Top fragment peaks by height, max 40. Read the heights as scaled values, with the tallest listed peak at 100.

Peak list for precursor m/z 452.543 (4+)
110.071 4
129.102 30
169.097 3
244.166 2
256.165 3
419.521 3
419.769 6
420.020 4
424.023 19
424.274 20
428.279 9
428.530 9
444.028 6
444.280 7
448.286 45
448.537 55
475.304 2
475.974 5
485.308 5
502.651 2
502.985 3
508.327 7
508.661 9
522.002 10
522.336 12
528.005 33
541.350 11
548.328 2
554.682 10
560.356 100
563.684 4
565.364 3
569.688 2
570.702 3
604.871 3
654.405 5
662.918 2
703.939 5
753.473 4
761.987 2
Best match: KGVVVVIKRRSGQRKP
Certainty: fairly confident, 90%
Modifications: none
Chemical formula: C79H147N29O19
Calculated monoisotopic mass: 1806.1428 Da
Bond coverage: 6 of 15
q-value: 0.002
From protein: Large ribosomal subunit protein eL28 (RPL28, P46779)
Position in protein: 58-73
Peak identities: y2 244.166 | y11^2 662.918 | y12^3 475.304 | y13^2 761.987 | y13^3 508.327 | y14^3 541.350 | y15^3 560.356 | b14^3 522.002 | y9-NH3^2 548.328 | y10-NH3^2 604.871 | y11-NH3^2 654.405 | y12-NH3^2 703.939 | y13-NH3^2 753.473 | b2-NH3 169.097 | precursor-NH3^4 448.286 | GVV internal 256.165 | precursor-NH3^4 iso1 448.537 | y13^3 iso1 508.661 | b14^3 iso1 522.336

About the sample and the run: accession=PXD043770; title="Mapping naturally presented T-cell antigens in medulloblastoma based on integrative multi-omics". The specimen is from Homo sapiens. Recorded for this sample: material: brain tumor tissue; clinical group: medulloblastoma; extract: HLA class II immunoprecipitation (Tü39 and L243). Prep note: protease digestion skipped. MS2 spectra: HCD, acquired on Orbitrap Fusion Lumos.